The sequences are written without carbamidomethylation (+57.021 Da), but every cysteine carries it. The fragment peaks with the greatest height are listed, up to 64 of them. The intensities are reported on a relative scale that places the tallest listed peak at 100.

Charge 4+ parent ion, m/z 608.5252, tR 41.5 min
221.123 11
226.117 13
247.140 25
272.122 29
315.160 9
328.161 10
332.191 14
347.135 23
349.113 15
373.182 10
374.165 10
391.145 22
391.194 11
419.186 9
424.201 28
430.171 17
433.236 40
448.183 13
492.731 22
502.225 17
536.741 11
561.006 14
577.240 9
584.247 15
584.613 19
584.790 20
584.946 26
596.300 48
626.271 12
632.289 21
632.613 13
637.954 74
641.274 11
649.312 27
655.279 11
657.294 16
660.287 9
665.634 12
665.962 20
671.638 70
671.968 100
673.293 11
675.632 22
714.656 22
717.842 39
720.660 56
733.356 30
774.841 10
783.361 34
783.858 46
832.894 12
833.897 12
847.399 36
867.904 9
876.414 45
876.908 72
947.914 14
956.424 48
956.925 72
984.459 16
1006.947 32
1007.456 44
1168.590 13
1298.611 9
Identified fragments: -
ID: not identified

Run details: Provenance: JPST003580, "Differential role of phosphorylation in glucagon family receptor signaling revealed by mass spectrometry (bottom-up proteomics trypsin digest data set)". This one is from Homo sapiens. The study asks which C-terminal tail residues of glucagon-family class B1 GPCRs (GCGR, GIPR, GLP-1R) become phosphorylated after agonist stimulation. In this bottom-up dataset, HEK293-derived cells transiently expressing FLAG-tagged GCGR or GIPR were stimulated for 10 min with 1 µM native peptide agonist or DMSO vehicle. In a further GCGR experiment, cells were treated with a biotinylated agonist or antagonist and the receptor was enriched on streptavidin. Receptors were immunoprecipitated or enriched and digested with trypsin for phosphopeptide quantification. Conditions of this sample: strain: FreeStyle 293-F; material: cells; treatment: vehicle (DMSO); time: 10 min. Enzymatic digestion was performed using trypsin.